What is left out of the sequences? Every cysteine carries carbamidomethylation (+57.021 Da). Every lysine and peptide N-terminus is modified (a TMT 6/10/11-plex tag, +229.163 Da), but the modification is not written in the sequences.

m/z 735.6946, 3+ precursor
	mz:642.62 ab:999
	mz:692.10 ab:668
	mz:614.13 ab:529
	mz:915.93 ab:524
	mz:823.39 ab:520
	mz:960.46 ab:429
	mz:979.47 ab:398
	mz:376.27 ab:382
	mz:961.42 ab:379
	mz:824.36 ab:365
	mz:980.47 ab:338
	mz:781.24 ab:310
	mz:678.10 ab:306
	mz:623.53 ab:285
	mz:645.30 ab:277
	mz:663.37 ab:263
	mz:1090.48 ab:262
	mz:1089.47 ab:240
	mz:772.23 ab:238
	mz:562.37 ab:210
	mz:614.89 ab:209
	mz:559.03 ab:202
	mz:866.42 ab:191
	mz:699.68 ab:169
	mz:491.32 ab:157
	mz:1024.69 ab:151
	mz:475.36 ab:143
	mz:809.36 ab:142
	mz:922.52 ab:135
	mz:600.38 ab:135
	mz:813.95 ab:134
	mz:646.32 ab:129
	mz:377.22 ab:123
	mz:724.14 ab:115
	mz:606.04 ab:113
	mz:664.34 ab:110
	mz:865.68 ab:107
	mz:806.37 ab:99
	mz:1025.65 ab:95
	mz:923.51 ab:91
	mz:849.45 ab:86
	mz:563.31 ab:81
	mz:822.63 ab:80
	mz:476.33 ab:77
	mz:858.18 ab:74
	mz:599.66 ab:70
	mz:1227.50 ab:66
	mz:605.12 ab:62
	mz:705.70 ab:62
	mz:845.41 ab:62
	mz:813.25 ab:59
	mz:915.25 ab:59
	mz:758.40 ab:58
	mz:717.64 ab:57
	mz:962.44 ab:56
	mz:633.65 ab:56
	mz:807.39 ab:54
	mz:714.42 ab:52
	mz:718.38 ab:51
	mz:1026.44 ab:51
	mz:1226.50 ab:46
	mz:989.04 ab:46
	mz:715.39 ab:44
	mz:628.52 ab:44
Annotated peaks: 642.62 b9++; 692.10 b10++; 614.13 b8++; 823.39 y5; 960.46 b6; 979.47 y7; 376.27 y1; 781.24 y12++; 623.53 y9++; 645.30 b3; 663.37 y4; 1089.47 b7; 562.37 y3; 559.03 y8++; 491.32 y2; 922.52 y6; 377.22 y1 isotope; 664.34 y4 isotope; 806.37 y5-NH3; 923.51 y6 isotope; 563.31 y3 isotope; 822.63 b12++; 845.41 b5; 915.25 b14++; 807.39 y5-NH3 isotope; 1226.50 b8
Candidate: NWDSLDEHGVCTADK (near certain, 99%)
Formula: C88[13C]8H147N23[15N]2O32S | Monoisotopic mass: 2204.0574 Da | Bond coverage: 11 of 14 | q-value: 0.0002 | Taxon: Homo sapiens | Order not shown by the fragments: N1-D3, S4-L5

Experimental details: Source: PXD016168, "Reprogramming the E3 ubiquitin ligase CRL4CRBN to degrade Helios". The sample derives from Homo sapiens. Sample details: run type: fraction series; strain: Jurkat; material: cells; health: T-cell acute lymphoblastic leukemia cell line; time: 4 hours; tmt channels: vehicle (DMSO) x3, ALV1 1 µM, ALV2 1 µM; fraction: 1. The digesting enzyme was trypsin. These are CID spectra acquired on Orbitrap Fusion Lumos. MS2 resolution: low (0.5 m/z tolerance).